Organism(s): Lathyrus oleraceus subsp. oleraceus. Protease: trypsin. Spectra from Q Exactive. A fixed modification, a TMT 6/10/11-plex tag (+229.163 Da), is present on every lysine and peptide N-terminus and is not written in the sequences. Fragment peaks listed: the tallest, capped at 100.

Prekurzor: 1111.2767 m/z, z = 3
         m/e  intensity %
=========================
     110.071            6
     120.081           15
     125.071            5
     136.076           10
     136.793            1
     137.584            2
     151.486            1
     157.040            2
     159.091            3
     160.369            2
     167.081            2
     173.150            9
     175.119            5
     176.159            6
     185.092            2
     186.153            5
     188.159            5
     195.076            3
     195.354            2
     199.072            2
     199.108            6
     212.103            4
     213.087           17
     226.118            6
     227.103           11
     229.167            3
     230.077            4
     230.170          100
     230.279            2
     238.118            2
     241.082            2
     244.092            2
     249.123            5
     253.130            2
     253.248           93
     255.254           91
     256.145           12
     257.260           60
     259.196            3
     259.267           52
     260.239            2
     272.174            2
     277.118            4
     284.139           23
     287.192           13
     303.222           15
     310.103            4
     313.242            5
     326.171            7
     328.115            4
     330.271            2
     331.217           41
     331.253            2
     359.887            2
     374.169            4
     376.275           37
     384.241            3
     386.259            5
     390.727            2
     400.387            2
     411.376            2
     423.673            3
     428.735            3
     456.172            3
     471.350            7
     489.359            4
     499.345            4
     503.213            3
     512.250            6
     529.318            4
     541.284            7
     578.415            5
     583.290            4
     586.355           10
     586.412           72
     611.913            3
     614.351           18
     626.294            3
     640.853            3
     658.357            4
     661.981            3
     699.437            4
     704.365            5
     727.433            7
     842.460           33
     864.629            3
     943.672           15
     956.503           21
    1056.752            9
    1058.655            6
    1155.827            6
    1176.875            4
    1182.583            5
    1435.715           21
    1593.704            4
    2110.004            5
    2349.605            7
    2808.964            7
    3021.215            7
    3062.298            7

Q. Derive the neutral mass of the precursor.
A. (m/z − 1.00728) × 3 = 3330.808 Da.

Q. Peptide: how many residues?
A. Residues: 22.

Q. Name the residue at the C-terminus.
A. It is lysine (K).

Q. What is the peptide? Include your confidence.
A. TPWIDNPEFEDDPDLYVLKPIK
Probability: 0.95
Not ruled out: TPWLDNPEFEDDPDLYVLKPIK 0.05
These differ only by I and L, which have the same mass.

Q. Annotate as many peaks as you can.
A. imm(F) (120.081); imm(Y) (136.076); imm(W) (159.091); intact tag (230.170); a1 (303.222); int PDL (326.171); int DDP (328.115); b1 (331.217); int PEF (374.169); y1 (376.275); int DNPE (456.172); y2-H2O (471.350); y2 (489.359); int PEFE (503.213); int PWID (512.250); y6²⁺ (578.415); a3 (586.355); y3 (586.412); b3 (614.351); int PWIDN (626.294); a4 (699.437); b4 (727.433); b5 (842.460); y4 (943.672); b6 (956.503); y5 (1056.752); y6 (1155.827)

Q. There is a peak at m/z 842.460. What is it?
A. It is b5 at m/z 842.460: the first 5 residues (TPWID), charge 1+.

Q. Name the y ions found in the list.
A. y1, y2, y3, y4, y5 and y6.

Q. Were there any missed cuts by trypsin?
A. No missed sites.